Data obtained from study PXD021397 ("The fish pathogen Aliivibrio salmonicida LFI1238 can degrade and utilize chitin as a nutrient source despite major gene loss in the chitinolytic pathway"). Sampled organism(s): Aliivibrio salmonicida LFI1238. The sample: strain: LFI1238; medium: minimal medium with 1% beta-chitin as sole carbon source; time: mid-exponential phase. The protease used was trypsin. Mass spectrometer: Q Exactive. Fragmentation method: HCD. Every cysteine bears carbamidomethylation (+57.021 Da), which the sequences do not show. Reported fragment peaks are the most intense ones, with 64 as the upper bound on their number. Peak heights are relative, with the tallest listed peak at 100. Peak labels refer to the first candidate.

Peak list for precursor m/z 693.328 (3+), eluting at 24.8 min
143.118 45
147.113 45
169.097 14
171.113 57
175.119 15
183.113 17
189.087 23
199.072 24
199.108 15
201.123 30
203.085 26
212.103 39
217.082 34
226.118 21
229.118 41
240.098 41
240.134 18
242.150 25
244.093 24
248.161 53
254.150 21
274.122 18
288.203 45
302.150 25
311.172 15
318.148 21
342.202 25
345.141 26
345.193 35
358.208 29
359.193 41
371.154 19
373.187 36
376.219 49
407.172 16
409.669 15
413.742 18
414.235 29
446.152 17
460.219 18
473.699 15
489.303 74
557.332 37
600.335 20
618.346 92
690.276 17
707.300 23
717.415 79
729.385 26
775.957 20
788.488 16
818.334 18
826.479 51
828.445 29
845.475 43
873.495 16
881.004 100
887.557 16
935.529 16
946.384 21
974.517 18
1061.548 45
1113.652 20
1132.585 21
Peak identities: y1 = 147.113 | y2 = 248.161 | y3 = 376.219 | y4 = 489.303 | y5 = 618.346 | y6 = 717.415 | y7 = 845.475 | y8 = 974.517 | y9 = 1061.548 | y10 = 1132.585 | b3 = 302.150 | b4 = 373.187 | b5 = 460.219 | b7 = 690.276 | b8 = 818.334 | b9 = 946.384 | y3-H2O = 358.208 | y3-NH3 = 359.193 | y5-H2O = 600.335 | y7-NH3 = 828.445 | y7-H2O(2+) = 414.235 | a4 = 345.193 | PA internal = 169.097 | SE-CO internal = 189.087 | SE-H2O internal = 199.072 | VE-CO internal = 201.123 | SE internal = 217.082 | GPA internal = 226.118 | VE internal = 229.118 | IQ internal = 242.150 | DQ internal = 244.093 | VEI internal = 342.202 | SEQ internal = 345.141 | PASD internal = 371.154 | SDDQ internal = 446.152
Top hit: FGPASDDQQASEQVEIQTK
Assignment confidence: secure, 99%
Also possible: none found
Molecular formula: C87H136N24O35
Calculated monoisotopic mass: 2076.9600 Da
Share of listed intensity explained: 59%
Bonds covered: 15 of 18
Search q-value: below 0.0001
Residues the ladder does not order: F1-P3